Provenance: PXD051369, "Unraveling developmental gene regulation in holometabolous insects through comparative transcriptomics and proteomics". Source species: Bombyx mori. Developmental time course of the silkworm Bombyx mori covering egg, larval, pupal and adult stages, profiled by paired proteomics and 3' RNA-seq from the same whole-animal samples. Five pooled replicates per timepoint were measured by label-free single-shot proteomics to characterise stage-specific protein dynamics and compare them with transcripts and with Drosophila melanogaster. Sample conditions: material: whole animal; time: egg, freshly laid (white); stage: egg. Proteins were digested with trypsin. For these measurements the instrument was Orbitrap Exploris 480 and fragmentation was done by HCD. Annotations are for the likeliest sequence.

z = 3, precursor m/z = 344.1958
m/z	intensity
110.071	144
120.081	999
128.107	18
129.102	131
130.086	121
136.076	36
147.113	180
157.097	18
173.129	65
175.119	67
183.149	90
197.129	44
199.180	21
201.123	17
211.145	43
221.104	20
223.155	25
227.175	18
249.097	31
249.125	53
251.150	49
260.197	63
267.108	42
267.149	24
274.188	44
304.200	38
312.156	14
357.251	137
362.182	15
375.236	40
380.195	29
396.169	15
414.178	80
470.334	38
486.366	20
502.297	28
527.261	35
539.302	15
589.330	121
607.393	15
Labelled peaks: 147.113 = y1, 260.197 = y2, 357.251 = y3, 470.334 = y4, 607.393 = y5, 304.200 = y5^2+, 129.102 = y1-H2O, 130.086 = y1-NH3, 267.149 = a2, 183.149 = int. LP-CO, 211.145 = int. LP, 223.155 = int. HL-CO, 249.097 = int. EH-H2O, 251.150 = int. HL, 267.108 = int. EH, 362.182 = int. EHL-H2O, 380.195 = int. EHL, 396.169 = int. FEH-H2O, 414.178 = int. FEH, 527.261 = int. FEHL, 110.071 = H immonium, 120.081 = F immonium
Best match: FFEHLPLK (prob. 99%)
Molecular formula: C52H75N11O11 | Calculated monoisotopic mass: 1029.5648 Da | Mass error: +0.8 ppm | Explained intensity: 78% | Cleavages seen: 5 of 7 | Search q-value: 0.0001 | Protein: tRNA(His) guanylyltransferase (692885, Q2F5Z4) | Residues: 137-144 | Species: Bombyx mori